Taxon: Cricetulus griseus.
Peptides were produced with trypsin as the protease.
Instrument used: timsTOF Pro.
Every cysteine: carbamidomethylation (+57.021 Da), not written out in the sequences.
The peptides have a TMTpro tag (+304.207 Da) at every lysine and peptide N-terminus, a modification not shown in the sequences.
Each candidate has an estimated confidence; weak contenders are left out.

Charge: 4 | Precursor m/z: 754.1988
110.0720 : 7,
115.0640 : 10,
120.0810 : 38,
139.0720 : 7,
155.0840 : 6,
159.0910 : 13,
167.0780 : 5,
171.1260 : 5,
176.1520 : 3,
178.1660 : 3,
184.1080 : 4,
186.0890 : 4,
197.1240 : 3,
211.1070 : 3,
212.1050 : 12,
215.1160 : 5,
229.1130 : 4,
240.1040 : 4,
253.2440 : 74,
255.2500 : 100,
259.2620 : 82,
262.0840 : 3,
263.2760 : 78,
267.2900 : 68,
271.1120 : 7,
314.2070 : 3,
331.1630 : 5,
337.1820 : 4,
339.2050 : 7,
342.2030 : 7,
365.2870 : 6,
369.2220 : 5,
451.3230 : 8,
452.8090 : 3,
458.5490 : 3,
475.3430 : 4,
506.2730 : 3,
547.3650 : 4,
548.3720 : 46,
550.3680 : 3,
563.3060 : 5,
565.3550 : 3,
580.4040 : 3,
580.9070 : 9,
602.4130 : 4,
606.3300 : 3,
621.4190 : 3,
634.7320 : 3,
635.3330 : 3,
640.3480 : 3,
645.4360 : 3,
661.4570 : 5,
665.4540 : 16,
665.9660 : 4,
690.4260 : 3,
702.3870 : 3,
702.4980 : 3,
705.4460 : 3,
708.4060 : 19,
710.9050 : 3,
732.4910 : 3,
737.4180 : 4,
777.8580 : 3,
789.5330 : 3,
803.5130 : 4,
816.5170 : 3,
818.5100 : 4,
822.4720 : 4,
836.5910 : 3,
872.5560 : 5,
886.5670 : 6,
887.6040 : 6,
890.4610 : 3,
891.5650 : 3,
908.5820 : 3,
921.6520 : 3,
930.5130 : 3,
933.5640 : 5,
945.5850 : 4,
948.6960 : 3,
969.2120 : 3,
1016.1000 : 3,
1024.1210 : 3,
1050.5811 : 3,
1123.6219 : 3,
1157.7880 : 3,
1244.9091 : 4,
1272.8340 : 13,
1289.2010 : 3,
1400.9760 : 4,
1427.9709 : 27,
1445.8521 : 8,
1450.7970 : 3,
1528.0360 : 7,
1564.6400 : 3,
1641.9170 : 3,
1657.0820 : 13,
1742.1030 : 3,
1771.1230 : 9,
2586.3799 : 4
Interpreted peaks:
ion	m/z
y2	548.3720
Imm-F	120.0810
y3	708.4060
b7++	665.4540
b10	1657.0820
b11	1771.1230
y1	451.3230
b9	1528.0360
b3++	475.3430
b5++	580.4040
b2	836.5910
Proposed peptides:
1) VKLPIIGVVENMSGFICPK: 99%
Modifications: only the fixed ones
Matched intensity: 17%
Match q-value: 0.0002